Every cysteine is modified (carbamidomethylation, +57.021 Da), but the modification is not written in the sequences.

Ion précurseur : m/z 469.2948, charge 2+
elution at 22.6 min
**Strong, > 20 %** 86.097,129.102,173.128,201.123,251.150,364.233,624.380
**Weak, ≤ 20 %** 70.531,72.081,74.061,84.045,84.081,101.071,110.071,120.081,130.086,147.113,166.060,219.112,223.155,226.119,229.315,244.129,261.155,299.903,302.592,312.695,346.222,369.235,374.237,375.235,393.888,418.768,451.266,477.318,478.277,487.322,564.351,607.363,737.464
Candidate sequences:
1) TVIHLINK - secure
Modifications: none
Molecular formula: C43H76N12O11
Precursor error: -0.6 ppm
Intensity explained: 87%
Cleavages seen: 7 of 7
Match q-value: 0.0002
Measured neutral mass: 936.575 Da
Stretches of unproven order: none
Explained peaks:
147.113 y1
261.155 y2
374.237 y3
487.322 y4
624.380 y5
312.695 y5(2+)
737.464 y6
369.235 y6(2+)
418.768 y7(2+)
201.123 b2
451.266 b4
564.351 b5
129.102 y1-H2O
130.086 y1-NH3
244.129 y2-NH3
74.061 a1
173.128 a2
223.155 IH-CO internal
251.150 IH internal
364.233 IHL internal
477.318 IHLI internal
478.277 HLIN internal
72.081 imm V
84.081 imm K-NH3
86.097 imm L/I
110.071 imm H

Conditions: The sample was obtained from Aspergillus brasiliensis CBS 101740. Experimental condition: strain: CBS 101740; material: conidia; treatment: untreated control; dose: 0 J/cm2. The peptides result from digestion with trypsin. Run on Q Exactive HF.